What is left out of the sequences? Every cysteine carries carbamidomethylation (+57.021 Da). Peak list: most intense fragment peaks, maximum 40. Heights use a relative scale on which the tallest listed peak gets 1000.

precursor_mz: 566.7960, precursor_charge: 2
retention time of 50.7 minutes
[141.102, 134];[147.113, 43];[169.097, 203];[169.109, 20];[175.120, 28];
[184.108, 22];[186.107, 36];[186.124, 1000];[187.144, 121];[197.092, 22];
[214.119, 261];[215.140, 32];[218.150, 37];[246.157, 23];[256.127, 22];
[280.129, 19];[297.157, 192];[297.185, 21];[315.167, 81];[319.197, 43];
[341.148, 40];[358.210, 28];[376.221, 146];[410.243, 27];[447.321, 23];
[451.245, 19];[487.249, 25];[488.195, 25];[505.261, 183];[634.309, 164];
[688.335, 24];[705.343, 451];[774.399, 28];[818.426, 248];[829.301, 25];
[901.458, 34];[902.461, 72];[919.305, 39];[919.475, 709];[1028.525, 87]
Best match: NVTLAEEGTAK [very strong]
Monoisotopic mass: 1131.5772 Da
Share of listed intensity explained: 81%
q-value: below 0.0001
Protein match: Sugar fermentation stimulation protein homolog (sfsA, P61662)
Residues: 146-156
Observed mass: 1131.577 Da
Stretches of unproven order: N1-V2
Fragment matches:
y(1)	147.113
a(2)	186.124
int(TL-CO)	187.144
b(2)-NH3	197.092
b(2)	214.119
int(TL)	215.140
y(2)	218.150
b(3)-H2O	297.157
b(3)	315.167
y(3)	319.197
y(4)-H2O	358.210
y(4)	376.221
b(4)-H2O	410.243
y(5)-H2O	487.249
y(5)	505.261
y(6)	634.309
y(7)	705.343
y(8)	818.426
y(9)-H2O	901.458
y(9)	919.475

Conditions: The sample: organism: Bdellovibrio bacteriovorus; material: cells; extract: whole cell extract; method: Q Exactive, HCD, 120 min gradient. Protein cleavage by trypsin. Acquired with HCD fragmentation.